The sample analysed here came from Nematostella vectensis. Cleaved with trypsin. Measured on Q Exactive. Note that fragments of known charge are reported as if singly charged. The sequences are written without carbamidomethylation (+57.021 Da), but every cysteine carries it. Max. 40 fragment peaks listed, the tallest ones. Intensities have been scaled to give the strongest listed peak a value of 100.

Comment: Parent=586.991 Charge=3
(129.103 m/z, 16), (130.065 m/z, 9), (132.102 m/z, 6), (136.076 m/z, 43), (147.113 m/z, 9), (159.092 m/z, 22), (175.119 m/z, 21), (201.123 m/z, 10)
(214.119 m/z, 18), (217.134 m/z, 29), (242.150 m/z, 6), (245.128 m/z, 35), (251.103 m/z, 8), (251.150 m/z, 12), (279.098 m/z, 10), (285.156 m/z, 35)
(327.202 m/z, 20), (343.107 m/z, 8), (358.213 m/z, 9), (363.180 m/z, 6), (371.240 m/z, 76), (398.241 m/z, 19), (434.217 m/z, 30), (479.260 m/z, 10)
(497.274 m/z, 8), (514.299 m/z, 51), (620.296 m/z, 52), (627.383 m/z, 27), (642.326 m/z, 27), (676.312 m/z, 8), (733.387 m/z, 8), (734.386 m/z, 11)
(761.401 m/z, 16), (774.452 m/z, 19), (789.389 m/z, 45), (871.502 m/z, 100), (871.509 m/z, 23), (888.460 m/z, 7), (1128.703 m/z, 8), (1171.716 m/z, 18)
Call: HLIDYFVPFLPLER
Probability correct: 99%
PTMs: none
Molecular formula: C87H127N19O20
Backbone bonds with an ion: 9 of 13
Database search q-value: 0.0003
Observed mass: 1757.951 Da
Order taken from the database: H1-L2, I3-D4, P11-E13
Assigned peaks:
m/z 136.08: imm(Y)
m/z 175.12: y1
m/z 217.13: int(PF-CO)
m/z 245.13: int(PF)
m/z 251.10: int(DY-CO)
m/z 251.15: b2
m/z 279.10: int(DY)
m/z 358.21: int(PFL)
m/z 479.26: b4
m/z 497.27: y4-NH3
m/z 514.30: y4
m/z 627.38: y5
m/z 642.33: b5
m/z 761.40: a6
m/z 774.45: y6
m/z 789.39: b6
m/z 871.50: y7
m/z 888.46: b7